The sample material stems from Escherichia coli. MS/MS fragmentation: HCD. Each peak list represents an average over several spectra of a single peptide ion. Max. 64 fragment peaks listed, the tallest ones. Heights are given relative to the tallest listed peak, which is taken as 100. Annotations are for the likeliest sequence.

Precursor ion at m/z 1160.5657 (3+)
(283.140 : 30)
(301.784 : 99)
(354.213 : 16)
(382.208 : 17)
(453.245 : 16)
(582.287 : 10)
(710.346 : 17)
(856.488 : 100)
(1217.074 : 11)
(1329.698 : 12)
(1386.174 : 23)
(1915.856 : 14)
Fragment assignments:
- y7, 856.488
- y12, 1329.698
- b3, 283.140
- b4, 382.208
- b5, 453.245
- b6, 582.287
- b7, 710.346
- a4, 354.213
Hits:
#1 GPQVAEQPAAVPGNWRDDFDASSLDPELQTLR (confidence 60%)